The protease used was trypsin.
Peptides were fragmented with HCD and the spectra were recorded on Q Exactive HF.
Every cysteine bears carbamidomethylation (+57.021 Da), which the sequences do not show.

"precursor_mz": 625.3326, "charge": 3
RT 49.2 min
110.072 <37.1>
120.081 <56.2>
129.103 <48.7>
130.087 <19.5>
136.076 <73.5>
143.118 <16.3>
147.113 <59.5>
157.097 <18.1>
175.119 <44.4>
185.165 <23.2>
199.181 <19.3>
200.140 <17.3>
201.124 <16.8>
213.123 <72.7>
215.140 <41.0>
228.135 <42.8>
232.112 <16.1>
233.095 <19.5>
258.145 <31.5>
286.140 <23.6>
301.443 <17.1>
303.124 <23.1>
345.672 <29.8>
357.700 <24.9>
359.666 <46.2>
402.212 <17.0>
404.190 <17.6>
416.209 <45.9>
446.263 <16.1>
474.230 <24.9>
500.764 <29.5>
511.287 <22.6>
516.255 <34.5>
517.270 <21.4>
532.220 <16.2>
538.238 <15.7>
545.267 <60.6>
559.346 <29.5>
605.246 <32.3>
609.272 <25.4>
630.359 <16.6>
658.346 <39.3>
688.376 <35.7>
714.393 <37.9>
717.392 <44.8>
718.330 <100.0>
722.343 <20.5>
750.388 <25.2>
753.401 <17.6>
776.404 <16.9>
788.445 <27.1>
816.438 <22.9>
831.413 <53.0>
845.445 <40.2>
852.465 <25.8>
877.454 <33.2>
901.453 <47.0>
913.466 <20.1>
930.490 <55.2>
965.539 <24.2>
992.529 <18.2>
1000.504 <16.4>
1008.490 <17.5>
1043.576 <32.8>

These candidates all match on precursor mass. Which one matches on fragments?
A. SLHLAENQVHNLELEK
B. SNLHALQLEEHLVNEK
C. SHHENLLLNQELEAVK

C
How many b and y ions match? 3 for A, 1 for B and 12 for C.

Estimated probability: 99%
Fragment annotation: 110.07 (imm(H)); 129.10 (y1-H2O); 130.09 (y1-NH3); 147.11 (y1); 303.12 (b5^2+); 359.67 (b6^2+); 416.21 (b7^2+); 446.26 (y4); 559.35 (y5); 605.25 (b5); 718.33 (b6); 816.44 (y7); 831.41 (b7); 913.47 (y8-NH3); 930.49 (y8); 1043.58 (y9)